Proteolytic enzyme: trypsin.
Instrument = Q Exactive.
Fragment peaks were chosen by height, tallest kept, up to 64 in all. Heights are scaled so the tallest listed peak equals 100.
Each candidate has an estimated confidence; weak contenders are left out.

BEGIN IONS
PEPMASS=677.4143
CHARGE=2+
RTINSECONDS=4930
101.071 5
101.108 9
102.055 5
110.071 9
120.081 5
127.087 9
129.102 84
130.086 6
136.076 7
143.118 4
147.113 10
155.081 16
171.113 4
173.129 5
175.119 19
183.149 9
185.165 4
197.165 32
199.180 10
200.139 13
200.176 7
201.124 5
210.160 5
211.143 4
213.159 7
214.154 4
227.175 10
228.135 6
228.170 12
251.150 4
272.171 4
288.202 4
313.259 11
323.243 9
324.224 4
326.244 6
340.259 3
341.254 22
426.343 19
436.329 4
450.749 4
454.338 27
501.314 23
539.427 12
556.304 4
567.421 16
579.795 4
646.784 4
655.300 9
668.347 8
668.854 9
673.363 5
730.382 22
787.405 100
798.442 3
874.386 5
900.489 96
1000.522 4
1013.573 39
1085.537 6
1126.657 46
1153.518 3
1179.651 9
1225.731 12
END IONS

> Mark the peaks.
787.405 y9; 900.489 y10; 1126.657 y12; 1013.573 y11; 454.338 b4; 501.314 y5; 730.382 y8; 341.254 b3; 426.343 a4; 175.119 y1; 567.421 b5; 539.427 a5; 228.170 b2; 1225.731 y13; 313.259 a3; 199.180 internal LI-CO; 227.175 internal LI; 323.243 b3-H2O; 101.108 a1; 213.159 internal VL; 200.176 a2; 228.135 internal IGG; 326.244 internal VLI; 210.160 b2-H2O; 673.363 y7; 185.165 internal VL-CO; 211.143 b2-NH3; 171.113 internal IG; 450.749 y10++; 324.224 b3-NH3; 436.329 b4-H2O; 143.118 internal IG-CO; 288.202 y2; 340.259 internal LII

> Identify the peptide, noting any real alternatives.
KVLIIGGGDGGVLR - high

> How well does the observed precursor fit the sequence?
The calculated m/z comes out at 677.4143, for an error of 0.0 ppm.

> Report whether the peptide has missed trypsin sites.
1 missed: after K1.

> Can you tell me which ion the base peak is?
m/z 787.405 represents y9, namely the last 9 residues (GGGDGGVLR), charge 1+.